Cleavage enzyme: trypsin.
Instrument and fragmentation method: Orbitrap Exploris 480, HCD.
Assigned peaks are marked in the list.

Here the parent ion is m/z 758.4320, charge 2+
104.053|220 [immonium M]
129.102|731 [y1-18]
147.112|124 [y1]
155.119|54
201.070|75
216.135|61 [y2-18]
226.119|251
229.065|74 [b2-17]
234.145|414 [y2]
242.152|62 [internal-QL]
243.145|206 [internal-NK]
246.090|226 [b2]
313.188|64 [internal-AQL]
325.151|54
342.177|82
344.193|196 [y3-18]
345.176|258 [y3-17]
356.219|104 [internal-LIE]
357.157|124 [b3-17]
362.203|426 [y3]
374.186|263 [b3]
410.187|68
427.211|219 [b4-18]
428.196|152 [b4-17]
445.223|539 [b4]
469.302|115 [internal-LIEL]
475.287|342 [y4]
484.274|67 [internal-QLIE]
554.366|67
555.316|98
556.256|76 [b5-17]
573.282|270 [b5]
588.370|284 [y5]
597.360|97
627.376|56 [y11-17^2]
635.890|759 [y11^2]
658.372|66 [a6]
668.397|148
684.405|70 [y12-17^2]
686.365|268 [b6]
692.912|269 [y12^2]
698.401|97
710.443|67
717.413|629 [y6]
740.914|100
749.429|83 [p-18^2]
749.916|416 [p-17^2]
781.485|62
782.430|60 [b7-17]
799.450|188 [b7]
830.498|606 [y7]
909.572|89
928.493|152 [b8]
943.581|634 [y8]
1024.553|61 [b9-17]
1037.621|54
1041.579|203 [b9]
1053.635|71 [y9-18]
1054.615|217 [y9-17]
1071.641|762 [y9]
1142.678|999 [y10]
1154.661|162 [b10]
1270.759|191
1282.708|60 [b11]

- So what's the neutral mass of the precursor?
  1514.849 Da = 2 × (m/z − 1.00728).

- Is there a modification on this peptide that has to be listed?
  No, none to report.

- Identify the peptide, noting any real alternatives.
  * MNKAQLIELIQSK - 99%